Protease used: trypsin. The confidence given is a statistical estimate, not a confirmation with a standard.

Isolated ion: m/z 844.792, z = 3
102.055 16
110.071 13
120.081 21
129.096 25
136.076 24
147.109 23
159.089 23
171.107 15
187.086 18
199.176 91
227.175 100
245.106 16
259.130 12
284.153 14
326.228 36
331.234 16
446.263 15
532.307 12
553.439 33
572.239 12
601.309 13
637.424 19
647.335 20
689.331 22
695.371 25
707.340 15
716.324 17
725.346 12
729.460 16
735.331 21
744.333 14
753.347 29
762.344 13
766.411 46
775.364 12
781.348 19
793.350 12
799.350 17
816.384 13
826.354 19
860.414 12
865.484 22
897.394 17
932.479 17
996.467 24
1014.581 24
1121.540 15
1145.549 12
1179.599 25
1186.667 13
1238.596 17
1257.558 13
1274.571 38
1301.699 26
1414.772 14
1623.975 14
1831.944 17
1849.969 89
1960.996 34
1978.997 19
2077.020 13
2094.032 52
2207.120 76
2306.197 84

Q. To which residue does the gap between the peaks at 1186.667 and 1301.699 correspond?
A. The residue matching the gap of 115.032 is aspartate (D), residue mass 115.027.

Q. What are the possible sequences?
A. ILVLDEPSNHLDTAGLDALVDALK [0.99]

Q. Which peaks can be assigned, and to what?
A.
ion	m/z
imm(E)	102.055
imm(H)	110.071
b2	227.175
y3	331.234
y4	446.263
y7	729.460
y10	1014.581
y12	1186.667
y13	1301.699
y14	1414.772
y18-H2O	1831.944
y18	1849.969
y19-H2O	1960.996
y19	1978.997
y20-NH3	2077.020
y20	2094.032
y21	2207.120
y22	2306.197

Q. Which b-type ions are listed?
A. b2.